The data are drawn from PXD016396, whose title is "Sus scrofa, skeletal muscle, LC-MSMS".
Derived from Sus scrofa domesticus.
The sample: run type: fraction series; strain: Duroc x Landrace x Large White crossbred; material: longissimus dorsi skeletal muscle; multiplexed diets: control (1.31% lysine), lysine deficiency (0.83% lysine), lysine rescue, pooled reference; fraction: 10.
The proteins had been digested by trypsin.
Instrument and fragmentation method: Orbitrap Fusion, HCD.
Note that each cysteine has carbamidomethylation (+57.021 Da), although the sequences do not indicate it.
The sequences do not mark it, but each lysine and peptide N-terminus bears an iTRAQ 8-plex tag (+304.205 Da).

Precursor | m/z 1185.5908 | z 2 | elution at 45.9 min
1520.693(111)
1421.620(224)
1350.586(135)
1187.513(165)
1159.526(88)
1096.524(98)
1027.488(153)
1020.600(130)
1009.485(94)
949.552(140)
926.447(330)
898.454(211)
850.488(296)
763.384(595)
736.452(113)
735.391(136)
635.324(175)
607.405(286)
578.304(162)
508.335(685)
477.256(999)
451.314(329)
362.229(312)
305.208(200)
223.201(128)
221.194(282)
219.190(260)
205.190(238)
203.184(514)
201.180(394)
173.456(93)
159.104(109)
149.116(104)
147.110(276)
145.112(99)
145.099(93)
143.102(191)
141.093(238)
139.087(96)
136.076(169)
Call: GDTGQYTCYAVNEVGK (99%)
Modified residues: only the fixed ones
Calculated monoisotopic mass: 2369.1783 Da
Mass error: -4.7 ppm
Share of listed intensity explained: 66%
Precursor neutral mass: 2369.167 Da
Matched peaks:
1520.693(111) <b11>
1421.620(224) <b10>
1350.586(135) <b9>
1187.513(165) <b8>
1159.526(88) <a8>
1096.524(98) <?>
1027.488(153) <b7>
1020.600(130) <y7>
1009.485(94) <b7-H2O>
949.552(140) <y6>
926.447(330) <b6>
898.454(211) <a6>
850.488(296) <y5>
763.384(595) <b5>
736.452(113) <y4>
735.391(136) <a5>
635.324(175) <b4>
607.405(286) <y3>
578.304(162) <b3>
508.335(685) <y2>
477.256(999) <b2>
451.314(329) <y1>
362.229(312) <b1>
305.208(200) <whole tag>
223.201(128) <?>
221.194(282) <?>
219.190(260) <?>
205.190(238) <?>
203.184(514) <?>
201.180(394) <?>
173.456(93) <?>
159.104(109) <?>
149.116(104) <?>
147.110(276) <?>
145.112(99) <?>
145.099(93) <?>
143.102(191) <?>
141.093(238) <?>
139.087(96) <?>
136.076(169) <imm(Y)>